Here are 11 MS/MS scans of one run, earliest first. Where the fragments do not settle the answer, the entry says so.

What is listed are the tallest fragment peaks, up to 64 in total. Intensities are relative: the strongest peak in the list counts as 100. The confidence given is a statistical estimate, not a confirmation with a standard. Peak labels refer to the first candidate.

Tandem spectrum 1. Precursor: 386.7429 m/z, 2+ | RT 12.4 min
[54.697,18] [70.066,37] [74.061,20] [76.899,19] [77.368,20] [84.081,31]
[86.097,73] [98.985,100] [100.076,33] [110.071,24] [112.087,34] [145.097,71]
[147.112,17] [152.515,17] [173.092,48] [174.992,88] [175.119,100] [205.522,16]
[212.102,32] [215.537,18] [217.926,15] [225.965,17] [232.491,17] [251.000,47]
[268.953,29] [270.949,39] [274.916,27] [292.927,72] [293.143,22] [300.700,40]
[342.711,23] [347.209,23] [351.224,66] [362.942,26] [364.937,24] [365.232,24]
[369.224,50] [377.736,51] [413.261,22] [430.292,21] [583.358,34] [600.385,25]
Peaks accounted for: 175.119 is y1 +R, 430.292 is y3 +VR, 300.700 is y5^2 +GI, 351.224 is y6^2 +T, 173.092 is b2 +AT, 413.261 is y3-NH3, 342.711 is y6-NH3^2, 212.102 is b3-H2O, 145.097 is a2, 377.736 is p-H2O^2, 74.061 is Imm-T, 86.097 is Imm-L/I, 112.087 is Imm-R-NH3
Suggested sequence: ATGIVRR, uncertain

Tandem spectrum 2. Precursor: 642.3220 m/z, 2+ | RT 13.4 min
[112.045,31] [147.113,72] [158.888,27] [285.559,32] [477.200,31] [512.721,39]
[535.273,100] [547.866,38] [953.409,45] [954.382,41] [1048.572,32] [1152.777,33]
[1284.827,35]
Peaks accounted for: 147.113 is y1 +K, 535.273 is y9^2, 953.409 is b8, 512.721 is b9^2 +A
Suggested sequence: VDHRDNTDALK, probable
Modifications: none
Cleavages seen: 4 of 10
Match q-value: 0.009
Order not fixed by the main ion series: V1-D2, H3-D8

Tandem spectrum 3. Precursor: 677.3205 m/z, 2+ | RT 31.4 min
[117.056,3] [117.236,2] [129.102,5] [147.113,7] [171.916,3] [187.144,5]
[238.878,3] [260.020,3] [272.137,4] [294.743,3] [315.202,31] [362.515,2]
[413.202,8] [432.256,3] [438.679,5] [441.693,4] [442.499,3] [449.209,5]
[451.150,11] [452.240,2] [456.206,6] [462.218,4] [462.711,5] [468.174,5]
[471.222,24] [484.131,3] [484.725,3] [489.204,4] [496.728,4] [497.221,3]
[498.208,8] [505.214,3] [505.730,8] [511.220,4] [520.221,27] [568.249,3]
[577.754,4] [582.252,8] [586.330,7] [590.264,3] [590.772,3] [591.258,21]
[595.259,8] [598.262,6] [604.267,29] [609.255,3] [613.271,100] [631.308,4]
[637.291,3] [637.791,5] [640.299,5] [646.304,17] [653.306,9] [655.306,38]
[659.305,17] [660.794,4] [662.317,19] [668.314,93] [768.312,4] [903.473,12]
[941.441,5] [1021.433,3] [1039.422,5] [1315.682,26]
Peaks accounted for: -
Suggested sequence: no reliable match

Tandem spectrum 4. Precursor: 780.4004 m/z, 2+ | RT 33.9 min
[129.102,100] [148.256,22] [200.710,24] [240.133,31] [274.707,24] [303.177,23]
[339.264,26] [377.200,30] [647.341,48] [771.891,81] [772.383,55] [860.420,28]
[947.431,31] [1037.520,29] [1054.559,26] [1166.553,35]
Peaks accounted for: 377.200 is y3 +KTE, 1054.559 is b9, 1037.520 is b9-NH3, 1166.553 is b10-NH3, 647.341 is b11-H2O^2, 771.891 is p-NH3^2
Suggested sequence: QPIRETSIEEKTE, uncertain

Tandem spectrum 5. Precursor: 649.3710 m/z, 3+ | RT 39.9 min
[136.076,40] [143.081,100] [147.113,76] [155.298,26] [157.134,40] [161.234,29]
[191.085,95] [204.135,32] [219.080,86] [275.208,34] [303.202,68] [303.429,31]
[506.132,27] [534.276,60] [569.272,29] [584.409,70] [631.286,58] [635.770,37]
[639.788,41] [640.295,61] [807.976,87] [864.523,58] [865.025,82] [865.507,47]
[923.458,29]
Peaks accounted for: -
Suggested sequence: unassigned

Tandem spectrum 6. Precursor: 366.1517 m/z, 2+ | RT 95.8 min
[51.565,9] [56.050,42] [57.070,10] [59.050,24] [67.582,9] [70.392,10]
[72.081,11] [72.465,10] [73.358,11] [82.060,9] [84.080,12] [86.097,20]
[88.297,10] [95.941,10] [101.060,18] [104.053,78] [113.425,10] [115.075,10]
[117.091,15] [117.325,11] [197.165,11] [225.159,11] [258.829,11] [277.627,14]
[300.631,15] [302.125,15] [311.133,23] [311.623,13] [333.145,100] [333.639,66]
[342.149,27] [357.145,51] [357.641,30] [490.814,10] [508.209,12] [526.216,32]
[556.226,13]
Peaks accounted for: -
Suggested sequence: no confident match

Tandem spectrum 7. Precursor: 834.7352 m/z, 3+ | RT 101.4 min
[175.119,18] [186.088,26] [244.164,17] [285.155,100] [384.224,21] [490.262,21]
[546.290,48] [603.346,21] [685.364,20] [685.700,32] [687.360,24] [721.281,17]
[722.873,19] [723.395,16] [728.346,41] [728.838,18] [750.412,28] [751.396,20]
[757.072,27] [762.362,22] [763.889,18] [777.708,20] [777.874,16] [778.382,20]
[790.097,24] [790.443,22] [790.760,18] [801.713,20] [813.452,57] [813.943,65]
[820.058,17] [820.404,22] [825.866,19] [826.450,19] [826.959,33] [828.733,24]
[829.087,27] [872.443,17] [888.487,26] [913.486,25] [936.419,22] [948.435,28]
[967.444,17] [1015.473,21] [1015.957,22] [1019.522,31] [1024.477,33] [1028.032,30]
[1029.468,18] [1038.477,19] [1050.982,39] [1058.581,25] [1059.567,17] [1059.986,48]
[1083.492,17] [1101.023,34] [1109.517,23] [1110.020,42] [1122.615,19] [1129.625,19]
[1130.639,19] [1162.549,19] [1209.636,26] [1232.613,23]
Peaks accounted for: -
Suggested sequence: unknown

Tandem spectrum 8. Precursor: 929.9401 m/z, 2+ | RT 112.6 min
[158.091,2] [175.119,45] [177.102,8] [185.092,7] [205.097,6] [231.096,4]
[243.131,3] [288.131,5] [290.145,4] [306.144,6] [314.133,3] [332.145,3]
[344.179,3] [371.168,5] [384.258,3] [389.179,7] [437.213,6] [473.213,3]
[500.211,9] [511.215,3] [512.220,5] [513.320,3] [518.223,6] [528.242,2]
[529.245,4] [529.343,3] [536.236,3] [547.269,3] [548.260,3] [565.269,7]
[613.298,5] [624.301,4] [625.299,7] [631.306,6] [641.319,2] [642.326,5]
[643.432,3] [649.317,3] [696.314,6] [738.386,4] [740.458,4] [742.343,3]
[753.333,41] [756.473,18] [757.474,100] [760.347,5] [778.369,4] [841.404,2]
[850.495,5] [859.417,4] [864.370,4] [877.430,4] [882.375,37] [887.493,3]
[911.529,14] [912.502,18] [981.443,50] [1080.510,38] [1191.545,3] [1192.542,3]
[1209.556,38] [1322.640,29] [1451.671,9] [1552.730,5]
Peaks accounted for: -
Suggested sequence: unassigned
Seems to contain ions of: GFTTELEVVEGMQFDR/2 at m/z 929.44, with 175.119 is y1, 205.097 is b2, 290.145 is y2, 306.144 is b3, 437.213 is y3, 536.236 is b5, 565.269 is y4, 649.317 is b6, 696.314 is y5, 753.333 is y6, 877.430 is b8, 882.375 is y7, 981.443 is y8, 1080.510 is y9, 1209.556 is y10, 1322.640 is y11, 1552.730 is y13

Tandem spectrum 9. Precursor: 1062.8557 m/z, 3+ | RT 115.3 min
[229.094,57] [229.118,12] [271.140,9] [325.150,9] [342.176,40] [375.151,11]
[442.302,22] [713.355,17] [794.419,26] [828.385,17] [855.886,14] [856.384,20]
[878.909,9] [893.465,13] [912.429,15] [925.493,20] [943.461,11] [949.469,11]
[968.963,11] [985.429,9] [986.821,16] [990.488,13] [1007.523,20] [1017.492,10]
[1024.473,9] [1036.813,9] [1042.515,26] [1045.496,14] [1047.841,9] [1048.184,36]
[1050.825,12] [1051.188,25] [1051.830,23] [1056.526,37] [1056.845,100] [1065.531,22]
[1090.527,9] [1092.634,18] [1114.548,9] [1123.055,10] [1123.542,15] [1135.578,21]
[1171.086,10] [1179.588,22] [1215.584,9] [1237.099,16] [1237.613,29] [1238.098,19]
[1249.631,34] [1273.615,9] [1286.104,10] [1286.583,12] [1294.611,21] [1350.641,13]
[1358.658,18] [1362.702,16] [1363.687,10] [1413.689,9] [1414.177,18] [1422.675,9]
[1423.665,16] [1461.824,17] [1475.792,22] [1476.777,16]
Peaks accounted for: -
Suggested sequence: unknown

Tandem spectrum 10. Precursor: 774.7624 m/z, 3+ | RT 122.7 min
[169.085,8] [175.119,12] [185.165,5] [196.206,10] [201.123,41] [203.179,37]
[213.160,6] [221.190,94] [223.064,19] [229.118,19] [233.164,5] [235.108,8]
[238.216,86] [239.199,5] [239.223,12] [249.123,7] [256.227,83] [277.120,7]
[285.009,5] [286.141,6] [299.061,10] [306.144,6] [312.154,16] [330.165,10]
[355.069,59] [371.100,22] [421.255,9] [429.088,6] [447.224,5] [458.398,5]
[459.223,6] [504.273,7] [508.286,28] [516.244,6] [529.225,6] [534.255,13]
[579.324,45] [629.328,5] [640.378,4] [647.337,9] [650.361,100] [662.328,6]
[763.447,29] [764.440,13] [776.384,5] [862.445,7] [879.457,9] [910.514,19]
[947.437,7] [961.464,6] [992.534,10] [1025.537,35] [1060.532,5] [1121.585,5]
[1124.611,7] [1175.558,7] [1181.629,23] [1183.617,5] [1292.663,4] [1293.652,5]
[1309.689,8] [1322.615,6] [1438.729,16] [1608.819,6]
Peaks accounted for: -
Suggested sequence: unassigned

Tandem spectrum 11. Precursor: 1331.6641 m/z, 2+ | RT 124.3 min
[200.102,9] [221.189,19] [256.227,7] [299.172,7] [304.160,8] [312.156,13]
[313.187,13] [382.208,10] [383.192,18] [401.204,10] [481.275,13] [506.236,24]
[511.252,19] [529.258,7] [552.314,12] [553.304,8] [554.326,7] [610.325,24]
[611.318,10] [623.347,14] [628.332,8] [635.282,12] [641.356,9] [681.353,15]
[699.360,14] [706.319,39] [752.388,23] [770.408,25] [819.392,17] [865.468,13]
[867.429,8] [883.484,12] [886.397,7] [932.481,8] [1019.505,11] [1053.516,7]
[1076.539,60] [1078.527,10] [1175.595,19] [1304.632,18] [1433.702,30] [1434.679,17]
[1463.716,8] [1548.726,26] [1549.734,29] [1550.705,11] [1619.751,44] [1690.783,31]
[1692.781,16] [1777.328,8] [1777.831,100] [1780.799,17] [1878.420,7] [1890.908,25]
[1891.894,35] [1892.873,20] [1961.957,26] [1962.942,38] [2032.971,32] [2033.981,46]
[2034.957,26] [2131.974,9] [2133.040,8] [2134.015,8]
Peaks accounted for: -
Suggested sequence: unknown
Seems to contain ions of: ESIAQVAAISAADEEVGSLIAEAMER/2 at m/z 1330.66, with 304.160 is y2, 401.204 is b4, 506.236 is y4, 529.258 is b5, 628.332 is b6, 635.282 is y5, 706.319 is y6, 770.408 is b8, 883.484 is b9, 932.481 is y8, 1076.539 is y10, 1433.702 is y13, 1548.726 is y14, 1619.751 is y15, 1777.831 is y17, 1890.908 is y18, 1961.957 is y19

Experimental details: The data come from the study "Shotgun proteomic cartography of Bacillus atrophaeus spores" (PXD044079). The sample derives from Bacillus atrophaeus ATCC 9372. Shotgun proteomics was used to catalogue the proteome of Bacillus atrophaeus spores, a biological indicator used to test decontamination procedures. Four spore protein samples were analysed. The sample: strain: ATCC 9372; material: spores; extract: SDS-PAGE single band, trypsin digest. Peptides were produced with trypsin as the protease. The instrument was Q Exactive HF.